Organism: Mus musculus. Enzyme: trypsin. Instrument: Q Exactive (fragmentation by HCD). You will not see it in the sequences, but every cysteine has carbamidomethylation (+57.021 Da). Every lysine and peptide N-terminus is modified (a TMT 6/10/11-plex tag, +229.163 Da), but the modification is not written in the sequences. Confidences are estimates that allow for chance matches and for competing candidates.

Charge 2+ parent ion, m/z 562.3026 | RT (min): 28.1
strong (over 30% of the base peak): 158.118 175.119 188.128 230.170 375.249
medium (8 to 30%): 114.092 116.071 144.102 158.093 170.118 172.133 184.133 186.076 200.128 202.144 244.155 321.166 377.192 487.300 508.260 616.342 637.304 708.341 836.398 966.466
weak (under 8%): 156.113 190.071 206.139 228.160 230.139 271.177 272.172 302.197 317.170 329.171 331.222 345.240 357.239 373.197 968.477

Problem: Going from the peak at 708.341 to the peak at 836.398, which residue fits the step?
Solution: The spacing of 128.057 matches glutamine (Q), whose residue mass is 128.059.

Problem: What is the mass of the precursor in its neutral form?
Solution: The neutral mass is 1122.591 Da, from (m/z − 1.00728) × 2.

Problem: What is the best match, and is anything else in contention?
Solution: YDEAQLR
ID confidence: 98%

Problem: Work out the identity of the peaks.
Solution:
mz,ion
158.093,y1-NH3
175.119,y1
230.170,intact tag
244.155,y4^2+
271.177,y2-NH3
487.300,y4
508.260,b2
616.342,y5
637.304,b3
708.341,b4
836.398,b5